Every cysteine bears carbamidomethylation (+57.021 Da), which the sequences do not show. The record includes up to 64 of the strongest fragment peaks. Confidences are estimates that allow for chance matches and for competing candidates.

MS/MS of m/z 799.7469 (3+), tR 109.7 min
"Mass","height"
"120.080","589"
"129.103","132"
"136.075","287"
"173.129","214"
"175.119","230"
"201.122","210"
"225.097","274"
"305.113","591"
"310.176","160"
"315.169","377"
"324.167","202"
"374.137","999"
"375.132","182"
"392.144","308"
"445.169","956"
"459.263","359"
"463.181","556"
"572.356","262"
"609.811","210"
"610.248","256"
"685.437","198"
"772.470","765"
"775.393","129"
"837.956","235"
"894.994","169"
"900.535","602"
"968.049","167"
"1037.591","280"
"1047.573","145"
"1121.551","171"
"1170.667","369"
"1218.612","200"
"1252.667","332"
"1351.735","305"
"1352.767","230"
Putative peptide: (fo)-FESAFLSHVVSQHQSLLGNIR, 90%
Modified residues: formylation on the N-terminus
Explained intensity: 80%
Bond coverage: 14 of 20
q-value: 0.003
Measured neutral mass: 2396.219 Da
Order not fixed by the main ion series: F1-E2, S7-V9, S11-Q12, G18-I20
Peak assignments: 120.080 -> immonium F | 173.129 -> internal LS-CO | 175.119 -> y1 | 201.122 -> internal LS | 225.097 -> internal SH | 305.113 -> b2 | 315.169 -> internal VSQ | 324.167 -> internal SHV | 374.137 -> b3-H2O | 392.144 -> b3 | 445.169 -> b4-H2O | 459.263 -> y4 | 463.181 -> b4 | 572.356 -> y5 | 610.248 -> b5 | 685.437 -> y6 | 772.470 -> y7 | 837.956 -> y15^2 | 900.535 -> y8 | 968.049 -> y17^2 | 1037.591 -> y9 | 1252.667 -> y11 | 1351.735 -> y12

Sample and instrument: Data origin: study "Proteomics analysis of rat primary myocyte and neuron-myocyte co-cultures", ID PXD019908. Sample origin: Rattus norvegicus. Experimental condition: material: neonatal cardiomyocyte and sympathetic neuron co-culture cells; treatment: co-culture with sympathetic stellate neurons. Peptides were generated by digestion with trypsin. Source instrument: Q Exactive.